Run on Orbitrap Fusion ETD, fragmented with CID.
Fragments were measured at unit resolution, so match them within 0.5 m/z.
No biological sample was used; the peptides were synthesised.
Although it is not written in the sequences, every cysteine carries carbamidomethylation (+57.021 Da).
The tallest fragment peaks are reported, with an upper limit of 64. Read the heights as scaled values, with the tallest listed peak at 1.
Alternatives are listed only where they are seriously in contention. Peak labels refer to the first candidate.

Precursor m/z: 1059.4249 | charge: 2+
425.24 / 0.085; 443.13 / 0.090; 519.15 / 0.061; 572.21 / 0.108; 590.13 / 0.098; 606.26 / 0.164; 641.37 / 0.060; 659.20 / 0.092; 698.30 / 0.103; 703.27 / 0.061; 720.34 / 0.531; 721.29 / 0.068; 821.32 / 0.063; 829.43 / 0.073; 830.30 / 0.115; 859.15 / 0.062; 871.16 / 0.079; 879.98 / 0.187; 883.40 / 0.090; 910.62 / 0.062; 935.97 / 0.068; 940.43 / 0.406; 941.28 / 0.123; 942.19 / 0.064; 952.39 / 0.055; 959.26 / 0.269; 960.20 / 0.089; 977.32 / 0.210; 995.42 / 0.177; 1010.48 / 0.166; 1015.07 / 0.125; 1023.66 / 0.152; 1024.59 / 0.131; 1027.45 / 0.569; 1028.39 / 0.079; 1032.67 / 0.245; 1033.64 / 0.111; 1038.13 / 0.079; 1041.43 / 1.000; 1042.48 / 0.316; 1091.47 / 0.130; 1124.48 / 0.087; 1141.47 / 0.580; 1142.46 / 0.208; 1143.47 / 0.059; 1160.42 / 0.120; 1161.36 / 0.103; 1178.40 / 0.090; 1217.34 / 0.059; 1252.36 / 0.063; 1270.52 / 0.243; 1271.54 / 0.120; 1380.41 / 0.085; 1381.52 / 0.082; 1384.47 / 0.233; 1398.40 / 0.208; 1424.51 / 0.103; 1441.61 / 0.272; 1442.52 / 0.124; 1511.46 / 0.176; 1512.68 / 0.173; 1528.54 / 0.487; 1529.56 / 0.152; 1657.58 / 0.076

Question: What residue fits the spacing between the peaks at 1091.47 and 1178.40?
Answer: The residue matching the gap of 86.93 is serine (S), residue mass 87.03.

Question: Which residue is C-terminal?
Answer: K, lysine.

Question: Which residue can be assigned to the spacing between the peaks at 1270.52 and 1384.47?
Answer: The separation is 113.95, consistent with asparagine (N) at residue mass 114.04.

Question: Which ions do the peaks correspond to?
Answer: b_4-H2O at 443.13, y_4 at 519.15, b_5-H2O at 572.21, b_5 at 590.13, y_5 at 606.26, b_6-H2O at 659.20, y_6-NH3 at 703.27, y_6 at 720.34, y_15(2+) at 829.43, b_8-H2O at 830.30, y_16(2+) at 879.98, y_7 at 883.40, y_8 at 940.43, y_8 13C at 941.28, b_9 at 977.32, y_9-NH3 at 1010.48, y_9 at 1027.45, y_9 13C at 1028.39, b_10 at 1091.47, y_10-NH3 at 1124.48, y_10 at 1141.47, y_10 13C at 1142.46, b_11-H2O at 1160.42, b_11-H2O 13C at 1161.36, b_11 at 1178.40, b_12-H2O at 1217.34, y_11 at 1270.52, y_11 13C at 1271.54, y_12 at 1384.47, b_13 at 1398.40, y_13-NH3 at 1424.51, y_13 at 1441.61, y_13 13C at 1442.52, y_14 at 1528.54, y_14 13C at 1529.56, y_15 at 1657.58

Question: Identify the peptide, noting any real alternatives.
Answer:
1) ETETESGNENSGYNSDEQK, very high

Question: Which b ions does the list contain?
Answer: b5, b9, b10, b11 and b13.